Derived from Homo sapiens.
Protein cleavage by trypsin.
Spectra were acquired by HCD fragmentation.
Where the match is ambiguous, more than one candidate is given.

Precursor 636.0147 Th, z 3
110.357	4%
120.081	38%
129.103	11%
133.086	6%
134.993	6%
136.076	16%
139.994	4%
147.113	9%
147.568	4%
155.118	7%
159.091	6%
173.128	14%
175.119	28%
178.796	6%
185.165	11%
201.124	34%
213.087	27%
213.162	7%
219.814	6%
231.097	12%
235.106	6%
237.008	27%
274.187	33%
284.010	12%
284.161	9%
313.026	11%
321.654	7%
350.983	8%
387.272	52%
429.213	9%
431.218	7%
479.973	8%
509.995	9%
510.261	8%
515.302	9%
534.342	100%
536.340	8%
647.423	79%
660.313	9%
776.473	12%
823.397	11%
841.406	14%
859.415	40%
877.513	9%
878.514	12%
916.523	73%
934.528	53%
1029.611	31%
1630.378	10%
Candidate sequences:
1. LSTEQTAQLGTELFIVR 99%
Modified residues: none
Monoisotopic mass: 1905.0207 Da
Precursor mass error: +0.8 ppm
Explained intensity: 75%
From protein: Protein zyg-11 homolog B (ZYG11B, Q9C0D3)
Taxon: Homo sapiens
Fragment ions:
imm. F: 120.08
a2+: 173.13
y1+: 175.12
int IV-CO: 185.17
b2+: 201.12
int TE-H2O: 213.09
int IV: 213.16
int TE: 231.10
y2+: 274.19
b3-H2O+: 284.16
y3+: 387.27
b4+: 431.22
y9-H2O++: 515.30
y4+: 534.34
y5+: 647.42
b6+: 660.31
y6+: 776.47
b8-H2O+: 841.41
b8+: 859.42
y7+: 877.51
y8-H2O+: 916.52
y8+: 934.53
y9-H2O+: 1029.61